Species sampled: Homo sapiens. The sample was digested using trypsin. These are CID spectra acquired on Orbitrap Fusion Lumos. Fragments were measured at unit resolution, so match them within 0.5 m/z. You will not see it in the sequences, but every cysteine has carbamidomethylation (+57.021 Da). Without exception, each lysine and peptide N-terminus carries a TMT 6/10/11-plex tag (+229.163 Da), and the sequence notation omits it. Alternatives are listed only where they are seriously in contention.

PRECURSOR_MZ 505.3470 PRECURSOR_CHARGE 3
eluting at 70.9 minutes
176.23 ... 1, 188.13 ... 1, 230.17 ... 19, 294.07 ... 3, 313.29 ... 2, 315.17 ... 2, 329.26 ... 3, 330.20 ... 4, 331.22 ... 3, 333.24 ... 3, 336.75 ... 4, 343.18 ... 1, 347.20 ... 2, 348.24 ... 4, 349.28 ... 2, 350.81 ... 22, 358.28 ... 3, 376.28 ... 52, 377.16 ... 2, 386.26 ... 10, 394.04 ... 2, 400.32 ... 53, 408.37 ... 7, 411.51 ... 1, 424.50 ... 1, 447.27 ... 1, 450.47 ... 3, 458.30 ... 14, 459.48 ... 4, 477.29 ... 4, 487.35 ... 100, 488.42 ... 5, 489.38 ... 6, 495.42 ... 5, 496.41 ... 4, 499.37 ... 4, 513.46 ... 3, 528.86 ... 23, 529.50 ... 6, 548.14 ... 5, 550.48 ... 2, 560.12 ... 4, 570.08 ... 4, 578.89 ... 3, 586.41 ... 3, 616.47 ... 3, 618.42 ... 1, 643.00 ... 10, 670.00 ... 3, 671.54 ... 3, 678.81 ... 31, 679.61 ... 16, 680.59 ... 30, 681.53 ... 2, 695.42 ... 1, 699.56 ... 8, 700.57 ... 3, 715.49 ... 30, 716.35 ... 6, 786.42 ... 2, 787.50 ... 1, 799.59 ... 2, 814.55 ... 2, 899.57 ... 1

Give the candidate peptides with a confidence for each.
{"KIVPELK": "99%"}

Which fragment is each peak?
{"376.28": "y1+", "489.38": "y2+", "715.49": "y4+", "814.55": "y5+", "350.81": "b2++", "799.59": "b3+", "400.32": "b3++", "513.46": "b5++", "570.08": "b6++", "377.16": "y1+ 13C", "716.35": "y4+ 13C"}

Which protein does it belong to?
RNA polymerase II subunit A C-terminal domain phosphatase (CTDP1, Q9Y5B0), residues 624 to 630.

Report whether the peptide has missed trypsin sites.
After K1; 1 in total.

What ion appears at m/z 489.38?
The peak at m/z 489.38 is assigned to y2+, which represents the last 2 residues (LK), charge 1+.